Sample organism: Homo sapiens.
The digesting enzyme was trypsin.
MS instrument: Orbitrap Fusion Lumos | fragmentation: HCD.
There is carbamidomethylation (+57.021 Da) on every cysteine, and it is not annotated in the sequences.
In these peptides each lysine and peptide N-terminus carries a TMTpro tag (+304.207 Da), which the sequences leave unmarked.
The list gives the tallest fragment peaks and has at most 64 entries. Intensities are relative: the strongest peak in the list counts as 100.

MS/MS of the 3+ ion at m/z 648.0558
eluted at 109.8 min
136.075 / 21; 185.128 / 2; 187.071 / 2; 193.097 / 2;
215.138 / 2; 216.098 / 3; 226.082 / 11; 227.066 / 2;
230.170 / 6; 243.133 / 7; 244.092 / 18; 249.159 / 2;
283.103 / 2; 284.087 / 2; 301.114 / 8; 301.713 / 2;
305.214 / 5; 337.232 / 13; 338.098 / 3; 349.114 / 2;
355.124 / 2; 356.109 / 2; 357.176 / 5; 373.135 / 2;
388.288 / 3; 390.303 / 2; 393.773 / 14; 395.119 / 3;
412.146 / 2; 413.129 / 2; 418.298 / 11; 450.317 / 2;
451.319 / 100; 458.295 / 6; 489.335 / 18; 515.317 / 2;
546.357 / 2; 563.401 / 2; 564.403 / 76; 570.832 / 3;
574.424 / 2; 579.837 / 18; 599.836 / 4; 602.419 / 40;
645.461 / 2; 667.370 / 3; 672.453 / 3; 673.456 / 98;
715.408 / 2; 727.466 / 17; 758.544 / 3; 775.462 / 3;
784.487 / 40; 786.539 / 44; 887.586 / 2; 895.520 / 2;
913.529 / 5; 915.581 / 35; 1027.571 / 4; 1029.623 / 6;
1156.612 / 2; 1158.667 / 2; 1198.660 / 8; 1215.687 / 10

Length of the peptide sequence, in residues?
Residue count: 12.

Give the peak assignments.
y1 +K (451.319), y2 +I (564.403), y3 +Y (727.466), y4 +G (784.487), y5 +E (913.529), y6 +N (1027.571), y7 +E (1156.612), b1 +L (418.298), b2 +A (489.335), b3 +L (602.419), b4 +A (673.456), b5 +L (786.539), b6 +E (915.581), b7 +N (1029.623), b8 +E (1158.667), b9 +G (1215.687), y5-H2O (895.520), b9-NH3 (1198.660), a1 (390.303), a3 (574.424), a4 (645.461), a5 (758.544), a6 (887.586), int(AL) (185.128), int(EG) (187.071), int(LE-CO) (215.138), int(EN-CO) (216.098), int(EN-H2O) (226.082), int(LE) (243.133), int(EN) (244.092), int(NEG-H2O) (283.103), int(NEG) (301.114), int(ENE-H2O) (355.124), int(LEN) (357.176), int(ENE) (373.135), Y immonium (136.075), cleaved tag (305.214)

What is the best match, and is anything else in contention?
LALALENEGYIK [high]

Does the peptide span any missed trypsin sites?
Zero missed sites.

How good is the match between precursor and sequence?
The calculated m/z is 648.0550, so the error is +1.2 ppm.